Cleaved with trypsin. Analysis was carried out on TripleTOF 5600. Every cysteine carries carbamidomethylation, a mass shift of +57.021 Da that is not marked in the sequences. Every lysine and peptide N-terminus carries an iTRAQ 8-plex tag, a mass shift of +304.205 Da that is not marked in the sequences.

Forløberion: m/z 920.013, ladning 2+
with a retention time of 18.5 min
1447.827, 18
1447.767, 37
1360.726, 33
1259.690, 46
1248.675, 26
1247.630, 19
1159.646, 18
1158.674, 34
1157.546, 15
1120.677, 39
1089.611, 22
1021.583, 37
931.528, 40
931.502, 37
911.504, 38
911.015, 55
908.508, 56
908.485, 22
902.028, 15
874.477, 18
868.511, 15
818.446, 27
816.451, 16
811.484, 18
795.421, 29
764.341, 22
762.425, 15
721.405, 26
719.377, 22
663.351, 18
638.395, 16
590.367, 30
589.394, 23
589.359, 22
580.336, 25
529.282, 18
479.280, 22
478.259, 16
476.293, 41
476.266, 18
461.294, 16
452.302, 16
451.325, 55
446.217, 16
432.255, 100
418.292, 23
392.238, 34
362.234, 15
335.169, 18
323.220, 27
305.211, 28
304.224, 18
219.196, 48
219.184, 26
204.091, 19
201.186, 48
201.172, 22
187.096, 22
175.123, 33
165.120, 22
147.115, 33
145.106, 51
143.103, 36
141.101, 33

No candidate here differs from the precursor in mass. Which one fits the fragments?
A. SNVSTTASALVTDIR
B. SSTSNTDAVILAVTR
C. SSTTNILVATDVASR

C, sequence SSTTNILVATDVASR.

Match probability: 99%
Explained peaks: y1+ (175.123); y4+ (432.255); y7+ (719.377); y8+ (818.446); y9+ (931.528); y11+ (1158.674); y12+ (1259.690); y13+ (1360.726); y14+ (1447.767); b1+ (392.238); b2+ (479.280); b3+ (580.336); b5+ (795.421); b6+ (908.508); b7+ (1021.583); b8+ (1120.677); y5-H2O+ (529.282); b4-H2O+ (663.351); precursor-H2O++ (911.015); precursor-NH3++ (911.504)